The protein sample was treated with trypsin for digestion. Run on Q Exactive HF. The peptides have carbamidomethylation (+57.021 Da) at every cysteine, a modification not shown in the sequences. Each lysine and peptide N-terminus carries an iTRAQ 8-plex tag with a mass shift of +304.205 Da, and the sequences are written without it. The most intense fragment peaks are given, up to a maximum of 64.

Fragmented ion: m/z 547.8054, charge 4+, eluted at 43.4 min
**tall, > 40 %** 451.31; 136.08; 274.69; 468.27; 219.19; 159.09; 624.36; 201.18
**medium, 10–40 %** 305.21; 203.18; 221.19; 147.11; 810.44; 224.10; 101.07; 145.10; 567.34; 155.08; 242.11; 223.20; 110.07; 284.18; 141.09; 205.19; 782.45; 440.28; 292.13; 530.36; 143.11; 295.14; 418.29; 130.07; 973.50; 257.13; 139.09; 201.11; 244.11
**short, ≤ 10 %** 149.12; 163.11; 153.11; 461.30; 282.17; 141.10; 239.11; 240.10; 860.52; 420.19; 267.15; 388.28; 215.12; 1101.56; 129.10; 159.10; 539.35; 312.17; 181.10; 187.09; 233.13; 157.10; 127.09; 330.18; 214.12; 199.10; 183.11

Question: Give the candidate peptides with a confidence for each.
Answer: YVGWYQQVPGSAPK
Confidence: 0.99

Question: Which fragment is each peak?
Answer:
y1	451.31
y2²⁺	274.69
y6	860.52
b1	468.27
b2	567.34
b3	624.36
b4	810.44
b5	973.50
b6	1101.56
y2-H2O	530.36
a1	440.28
a2	539.35
a4	782.45
internal-PGS-H2O	224.10
internal-PGS	242.11
imm. Q	101.07
imm. Y	136.08
imm. W	159.09
whole tag	305.21

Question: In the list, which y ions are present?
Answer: y1, y2 and y6.

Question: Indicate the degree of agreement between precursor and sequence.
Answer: Expected m/z 547.8057; deviation -0.6 ppm.

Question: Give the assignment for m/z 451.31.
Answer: The signal at m/z 451.31 corresponds to y1, namely the last residue (K), charge 1+.